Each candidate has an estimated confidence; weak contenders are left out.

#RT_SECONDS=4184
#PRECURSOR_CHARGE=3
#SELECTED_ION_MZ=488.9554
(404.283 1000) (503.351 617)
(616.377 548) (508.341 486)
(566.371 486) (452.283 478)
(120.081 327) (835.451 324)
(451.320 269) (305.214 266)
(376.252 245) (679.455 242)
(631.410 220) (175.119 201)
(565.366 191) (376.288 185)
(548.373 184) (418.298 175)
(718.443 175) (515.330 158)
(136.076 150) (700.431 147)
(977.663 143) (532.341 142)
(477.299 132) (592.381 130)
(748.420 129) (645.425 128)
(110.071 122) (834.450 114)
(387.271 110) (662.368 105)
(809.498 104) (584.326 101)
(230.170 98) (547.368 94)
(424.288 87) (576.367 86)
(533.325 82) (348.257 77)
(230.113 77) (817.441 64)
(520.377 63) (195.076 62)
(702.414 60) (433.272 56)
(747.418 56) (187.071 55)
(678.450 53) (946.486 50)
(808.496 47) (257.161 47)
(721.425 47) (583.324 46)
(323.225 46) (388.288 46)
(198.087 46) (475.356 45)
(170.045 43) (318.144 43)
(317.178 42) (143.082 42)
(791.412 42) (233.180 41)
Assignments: {"y(1)": 175.12, "y(3)": 387.27, "y(4)": 515.33, "y(5)": 616.38, "y(6)": 747.42, "y(7)": 834.45, "b(1)": 404.28, "b(2)": 503.35, "b(3)": 631.41, "b(4)": 718.44, "y(2)-NH3": 257.16, "b(4)-H2O": 700.43, "a(1)": 376.29, "a(2)": 475.36, "cleaved tag": 305.21}
Likeliest peptide: [+304.2071]-VVQSMTQLVR - 99%
Calculated monoisotopic mass: 1463.8455 Da
Explained intensity: 38%
Bonds covered: 8 of 9
Taxon: Rattus norvegicus
Measured neutral mass: 1463.844 Da
Stretches of unproven order: L8-V9

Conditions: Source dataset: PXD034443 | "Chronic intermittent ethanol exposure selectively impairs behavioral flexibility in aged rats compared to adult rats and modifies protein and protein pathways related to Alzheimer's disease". Sampled organism(s): Rattus norvegicus. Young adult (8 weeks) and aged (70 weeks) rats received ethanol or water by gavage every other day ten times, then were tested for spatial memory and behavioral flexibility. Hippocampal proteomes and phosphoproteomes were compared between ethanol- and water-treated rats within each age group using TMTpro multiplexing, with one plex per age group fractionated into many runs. The sample: material: hippocampus; time: young adult (8 weeks old at start); tmt mix: ethanol gavage and water gavage rats; fraction: 15. The sample was digested using trypsin. Instrument: Q Exactive HF.